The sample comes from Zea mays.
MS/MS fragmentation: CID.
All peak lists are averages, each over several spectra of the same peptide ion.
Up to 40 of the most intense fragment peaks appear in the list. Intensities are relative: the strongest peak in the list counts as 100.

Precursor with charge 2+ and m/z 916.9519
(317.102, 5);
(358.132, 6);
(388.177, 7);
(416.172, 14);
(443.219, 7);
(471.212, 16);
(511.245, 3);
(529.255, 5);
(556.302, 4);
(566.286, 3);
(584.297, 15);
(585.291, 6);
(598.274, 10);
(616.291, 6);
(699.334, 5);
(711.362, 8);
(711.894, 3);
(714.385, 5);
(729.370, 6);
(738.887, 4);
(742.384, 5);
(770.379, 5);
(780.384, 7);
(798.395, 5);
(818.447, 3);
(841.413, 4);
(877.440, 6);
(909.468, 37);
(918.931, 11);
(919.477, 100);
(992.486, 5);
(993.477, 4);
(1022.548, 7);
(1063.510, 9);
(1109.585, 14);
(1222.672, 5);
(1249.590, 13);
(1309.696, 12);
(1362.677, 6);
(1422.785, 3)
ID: GGQDLIWADYGPHYIK
Posterior probability: 90%
Modified residues: none; Elemental formula: C86H121N21O24; Intensity explained: 32%; Bond coverage: 7 of 15
Ion assignments: 714.385 = y6+ | 877.440 = y7+ | 992.486 = y8+ | 1063.510 = y9+ | 1249.590 = y10+ | 1362.677 = y11+ | 358.132 = b4+ | 471.212 = b5+ | 584.297 = b6+ | 770.379 = b7+ | 841.413 = b8+ | 616.291 = y10-H2O++ | 729.370 = y12-H2O++ | 566.286 = b6-H2O+ | 443.219 = a5+ | 556.302 = a6+ | 742.384 = a7+ | 585.291 = b6+ isotope | 993.477 = y8+ isotope